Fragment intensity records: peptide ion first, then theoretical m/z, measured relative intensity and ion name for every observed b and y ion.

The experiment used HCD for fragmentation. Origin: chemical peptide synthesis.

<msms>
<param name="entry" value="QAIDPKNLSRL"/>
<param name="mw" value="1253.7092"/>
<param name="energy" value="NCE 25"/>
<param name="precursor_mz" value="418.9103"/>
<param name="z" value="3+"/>
<productMz>132.102 200.103 244.663 288.203 313.187 365.732 375.235 414.259 428.214 471.772 488.319 528.314 563.833 602.362 730.457 827.510</productMz>
<y>1 2 1 1 1 4 4 100 8 6 4 4 3 19 3 1</y>
<ion>"y1" "b2" "y4^2+" "y2" "b3" "y6^2+" "y3" "y7^2+" "b4" "y8^2+" "y4" "y9^2+" "y10^2+" "y5" "y6" "y7"</ion>
</msms>

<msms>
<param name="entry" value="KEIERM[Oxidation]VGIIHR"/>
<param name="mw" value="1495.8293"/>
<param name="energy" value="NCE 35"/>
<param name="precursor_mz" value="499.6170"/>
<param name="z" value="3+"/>
<productMz>175.119 258.145 312.178 328.690 425.262 451.742 480.253 538.346 563.811 595.367 620.353 656.373 684.874 694.436</productMz>
<y>69 5 10 2 17 2 4 9 13 26 68 6 100 7</y>
<ion>"y1" "b2" "y2" "b5^2+" "y3" "b7^2+" "b8^2+" "y4" "y9^2+" "y5" "y10^2+" "b5" "y11^2+" "y6"</ion>
</msms>

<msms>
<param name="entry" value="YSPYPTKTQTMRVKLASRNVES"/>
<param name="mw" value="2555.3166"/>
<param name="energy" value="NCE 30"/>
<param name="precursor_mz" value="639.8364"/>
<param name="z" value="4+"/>
<productMz>106.050 251.103 348.155 438.233 573.977 616.676 650.358 682.709 691.337 737.063 745.909 762.374 769.414 798.425 809.938 860.462 875.458 924.510 975.033 1023.560</productMz>
<y>3 16 2 1 1 3 3 100 2 20 3 3 32 10 3 7 2 3 4 26</y>
<ion>"y1" "b2" "b3" "y8^2+" "y15^3+" "y16^3+" "y17^3+" "y18^3+" "y6" "y19^3+" "y13^2+" "y7" "y20^3+" "y21^3+" "y14^2+" "y15^2+" "y8" "y16^2+" "y17^2+" "y18^2+"</ion>
</msms>

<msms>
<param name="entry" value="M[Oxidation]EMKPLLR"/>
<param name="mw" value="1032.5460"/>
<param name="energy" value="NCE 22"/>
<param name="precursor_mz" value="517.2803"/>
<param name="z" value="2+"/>
<productMz>175.119 277.085 379.241 408.126 498.340 536.221 626.435 757.475 859.442 886.518</productMz>
<y>23 44 20 45 100 11 36 58 20 4</y>
<ion>"y1" "b2" "y6^2+" "b3" "y4" "b4" "y5" "y6" "b7" "y7"</ion>
</msms>

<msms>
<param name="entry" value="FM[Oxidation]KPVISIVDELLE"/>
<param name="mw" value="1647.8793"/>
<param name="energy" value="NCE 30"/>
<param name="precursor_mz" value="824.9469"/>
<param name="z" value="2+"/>
<productMz>148.060 261.145 295.111 374.229 410.225 423.206 466.767 516.302 573.815 619.327 638.336 694.878 717.367 732.411 819.443 932.527 1031.596 1146.623 1275.665 1354.783 1388.749</productMz>
<y>50 100 23 9 3 12 28 18 96 17 80 16 3 39 20 31 20 18 44 3 24</y>
<ion>"y1" "y2" "b2" "y3" "b7^2+" "b3" "b8^2+" "b9^2+" "b10^2+" "b5" "b11^2+" "b12^2+" "y6" "b6" "b7" "b8" "b9" "b10" "b11" "y12" "b12"</ion>
</msms>

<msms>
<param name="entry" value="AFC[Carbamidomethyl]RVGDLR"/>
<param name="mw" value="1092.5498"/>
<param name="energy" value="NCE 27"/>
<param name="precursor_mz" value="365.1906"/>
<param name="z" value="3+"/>
<productMz>175.119 219.113 288.203 403.230 438.229 460.251 511.764 559.320</productMz>
<y>16 5 100 2 68 6 41 5</y>
<ion>"y1" "b2" "y2" "y3" "y7^2+" "y4" "y8^2+" "y5"</ion>
</msms>

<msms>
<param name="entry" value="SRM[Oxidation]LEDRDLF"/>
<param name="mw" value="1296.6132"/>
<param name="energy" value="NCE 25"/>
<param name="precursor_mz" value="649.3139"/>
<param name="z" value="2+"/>
<productMz>166.086 452.719 510.232 550.298 566.774 633.302 665.325 748.329 907.452 1054.487</productMz>
<y>37 14 100 56 43 34 44 44 15 19</y>
<ion>"y1" "b7^2+" "b8^2+" "y4" "b9^2+" "b5" "y5" "b6" "y7" "y8"</ion>
</msms>

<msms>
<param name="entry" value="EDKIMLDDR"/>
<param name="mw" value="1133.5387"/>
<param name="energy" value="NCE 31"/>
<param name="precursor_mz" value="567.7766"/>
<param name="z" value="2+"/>
<productMz>175.119 290.146 405.173 445.742 486.256 503.255 518.257 617.296 649.297 762.381 845.407 890.476</productMz>
<y>23 53 13 19 13 9 23 3 100 57 3 3</y>
<ion>"y1" "y2" "y3" "y7^2+" "b4" "y8^2+" "y4" "b5" "y5" "y6" "b7" "y7"</ion>
</msms>

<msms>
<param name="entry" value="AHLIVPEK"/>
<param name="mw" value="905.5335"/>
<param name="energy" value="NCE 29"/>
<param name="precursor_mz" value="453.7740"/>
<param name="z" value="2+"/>
<productMz>147.113 209.103 276.155 322.187 373.208 418.255 435.271 472.277 534.340 585.361 698.445</productMz>
<y>27 100 3 45 90 59 18 16 28 24 72</y>
<ion>"y1" "b2" "y2" "b3" "y3" "y7^2+" "b4" "y4" "b5" "y5" "y6"</ion>
</msms>

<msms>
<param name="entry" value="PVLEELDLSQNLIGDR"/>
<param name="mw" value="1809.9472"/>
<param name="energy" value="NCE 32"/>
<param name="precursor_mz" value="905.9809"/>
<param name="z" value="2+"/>
<productMz>175.119 197.128 290.146 310.213 347.167 439.255 460.251 568.298 573.336 681.382 687.378 796.409 815.437 902.469 909.493 996.525 1015.553 1130.580 1243.664 1351.710 1372.707 1501.749 1614.833 1713.902</productMz>
<y>30 100 2 38 36 30 17 31 8 7 14 21 16 61 4 2 49 63 44 4 40 37 42 5</y>
<ion>"y1" "b2" "y2" "b3" "y3" "b4" "y4" "b5" "y5" "b6" "y6" "b7" "y7" "y8" "b8" "b9" "y9" "y10" "y11" "b12" "y12" "y13" "y14" "y15"</ion>
</msms>

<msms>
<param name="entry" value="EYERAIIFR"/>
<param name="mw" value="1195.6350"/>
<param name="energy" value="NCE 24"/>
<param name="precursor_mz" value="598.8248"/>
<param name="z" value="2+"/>
<productMz>175.119 322.187 388.250 435.271 534.303 548.355 619.393 762.378 875.462 1022.531</productMz>
<y>34 11 52 15 100 4 24 6 17 37</y>
<ion>"y1" "y2" "y6^2+" "y3" "y8^2+" "y4" "y5" "b6" "b7" "b8"</ion>
</msms>

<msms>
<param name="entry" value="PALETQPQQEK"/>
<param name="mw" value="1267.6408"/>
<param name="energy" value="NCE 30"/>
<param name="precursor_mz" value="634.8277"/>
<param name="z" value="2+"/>
<productMz>147.113 169.097 276.155 282.181 404.214 411.224 512.271 532.273 550.783 586.301 629.325 640.330 737.383 757.384 858.432 865.441 987.474 993.500 1100.558 1122.543 1171.595</productMz>
<y>13 71 22 30 7 26 7 3 2 1 100 20 2 9 46 2 41 21 45 13 22</y>
<ion>"y1" "b2" "y2" "b3" "y3" "b4" "b5" "y4" "y9^2+" "y10^2+" "y5" "b6" "b7" "y6" "y7" "b8" "y8" "b9" "y9" "b10" "y10"</ion>
</msms>

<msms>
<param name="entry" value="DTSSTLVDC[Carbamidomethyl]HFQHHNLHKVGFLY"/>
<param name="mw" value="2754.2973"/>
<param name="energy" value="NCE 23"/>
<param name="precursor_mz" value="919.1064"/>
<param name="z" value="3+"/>
<productMz>182.081 217.082 295.165 304.114 391.146 492.194 598.324 605.278 614.335 682.865 704.346 726.419 746.894 819.373 833.357 863.477 888.958 890.379 946.921 968.973 976.561 1015.450 1026.486 1076.021 1079.498 1090.604 1116.463 1129.032 1132.563 1157.543 1183.087 1226.603 1231.077 1263.531 1270.119 1364.722 1391.590 1528.649</productMz>
<y>3 34 12 8 3 16 5 21 14 9 11 12 5 9 7 13 16 8 7 42 5 4 94 100 11 10 5 4 60 5 39 33 9 5 30 4 6 4</y>
<ion>"y1" "b2" "y2" "b3" "b4" "b5" "y5" "b6" "y10^2+" "y11^2+" "b7" "y6" "y12^2+" "b8" "b14^2+" "y7" "y14^2+" "b15^2+" "b16^2+" "y15^2+" "y8" "b17^2+" "y16^2+" "y17^2+" "b18^2+" "y9" "b10" "b19^2+" "y18^2+" "b20^2+" "y19^2+" "y20^2+" "b21^2+" "b11" "y21^2+" "y11" "b12" "b13"</ion>
</msms>

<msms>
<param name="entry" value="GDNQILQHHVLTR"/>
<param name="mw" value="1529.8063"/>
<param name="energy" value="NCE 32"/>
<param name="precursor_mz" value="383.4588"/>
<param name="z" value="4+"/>
<productMz>173.056 175.119 276.167 287.099 313.193 335.198 381.722 389.251 415.157 445.751 488.319 502.293 528.241 558.835 625.378 762.437 890.495 1003.580</productMz>
<y>23 25 25 7 50 24 76 62 10 16 73 66 3 13 100 39 10 3</y>
<ion>"b2" "y1" "y2" "b3" "y5^2+" "y8^3+" "y6^2+" "y3" "b4" "y7^2+" "y4" "y8^2+" "b5" "y9^2+" "y5" "y6" "y7" "y8"</ion>
</msms>